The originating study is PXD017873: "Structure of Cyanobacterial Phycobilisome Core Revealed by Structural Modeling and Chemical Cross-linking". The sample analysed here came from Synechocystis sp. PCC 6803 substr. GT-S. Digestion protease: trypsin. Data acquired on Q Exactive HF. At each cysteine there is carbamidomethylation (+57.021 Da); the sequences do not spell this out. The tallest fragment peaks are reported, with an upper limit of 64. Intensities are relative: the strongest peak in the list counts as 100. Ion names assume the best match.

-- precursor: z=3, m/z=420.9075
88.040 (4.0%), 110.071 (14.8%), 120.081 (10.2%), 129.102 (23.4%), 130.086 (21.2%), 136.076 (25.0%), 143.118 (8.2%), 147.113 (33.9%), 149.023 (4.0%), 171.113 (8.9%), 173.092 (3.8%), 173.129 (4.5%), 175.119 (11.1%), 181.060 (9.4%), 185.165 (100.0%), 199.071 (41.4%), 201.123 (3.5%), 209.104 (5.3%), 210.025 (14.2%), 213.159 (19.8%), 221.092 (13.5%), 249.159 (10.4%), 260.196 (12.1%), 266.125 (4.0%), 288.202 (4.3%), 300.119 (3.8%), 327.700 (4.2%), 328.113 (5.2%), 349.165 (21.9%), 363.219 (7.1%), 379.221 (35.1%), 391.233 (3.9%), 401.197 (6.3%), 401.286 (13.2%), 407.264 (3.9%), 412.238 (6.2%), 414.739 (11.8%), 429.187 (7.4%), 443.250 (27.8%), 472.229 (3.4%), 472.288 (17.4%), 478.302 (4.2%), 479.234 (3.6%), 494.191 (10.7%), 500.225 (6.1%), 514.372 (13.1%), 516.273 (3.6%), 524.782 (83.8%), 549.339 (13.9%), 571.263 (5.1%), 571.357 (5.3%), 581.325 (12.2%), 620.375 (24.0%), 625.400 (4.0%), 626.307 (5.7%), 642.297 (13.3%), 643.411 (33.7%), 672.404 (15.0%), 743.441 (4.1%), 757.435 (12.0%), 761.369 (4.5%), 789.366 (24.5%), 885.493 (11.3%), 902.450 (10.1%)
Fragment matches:
147.11,y1
260.20,y2
407.26,y3
478.30,y4
549.34,y5
620.38,y6
757.44,y7
379.22,y7^2
414.74,y8^2
885.49,y9
443.25,y9^2
524.78,y10^2
581.33,y11^2
213.16,b2
129.10,y1-H2O
130.09,y1-NH3
516.27,y10-NH3^2
185.17,a2
209.10,int AH
221.09,int YG
266.13,int GAH
429.19,int YGAH
110.07,immonium H
120.08,immonium F
136.08,immonium Y
Putative peptide: VIYGAHAAAFLK - 99%
Mods: none
Formula: C61H93N15O14
Precursor error: -1.6 ppm
Order taken from the database: none